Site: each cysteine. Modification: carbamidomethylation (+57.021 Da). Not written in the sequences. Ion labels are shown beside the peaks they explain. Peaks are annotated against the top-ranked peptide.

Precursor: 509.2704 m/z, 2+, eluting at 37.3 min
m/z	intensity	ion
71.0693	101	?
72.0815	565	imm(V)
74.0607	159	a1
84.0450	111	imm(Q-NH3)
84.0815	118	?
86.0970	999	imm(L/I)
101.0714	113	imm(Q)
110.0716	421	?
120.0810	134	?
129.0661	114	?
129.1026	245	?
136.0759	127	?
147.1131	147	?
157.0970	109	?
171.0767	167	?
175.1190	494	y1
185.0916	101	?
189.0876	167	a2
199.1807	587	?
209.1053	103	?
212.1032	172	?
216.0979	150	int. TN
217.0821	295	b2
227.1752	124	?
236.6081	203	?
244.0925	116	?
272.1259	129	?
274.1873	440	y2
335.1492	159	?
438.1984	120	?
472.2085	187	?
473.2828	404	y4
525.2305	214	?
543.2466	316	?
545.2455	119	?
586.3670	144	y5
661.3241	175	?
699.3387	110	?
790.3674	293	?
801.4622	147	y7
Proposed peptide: TDTNIAQVR
Confidence: confident, 99%
Modified residues: none; Molecular formula: C41H72N14O16; Precursor mass error: +1.2 ppm; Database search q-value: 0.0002; From protein: LysM domain-containing protein (lmd-1, A5JYU6); Residues: 136-144; Observed mass: 1016.526 Da; Stretches of unproven order: T1-D2, T3-N4, A6-Q7

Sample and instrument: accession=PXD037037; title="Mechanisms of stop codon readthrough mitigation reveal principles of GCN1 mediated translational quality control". Species listed for the study: Caenorhabditis elegans and Homo sapiens. Digestion protease: trypsin. The peptide ions were fragmented by HCD; the mass spectrometer was Q Exactive HF.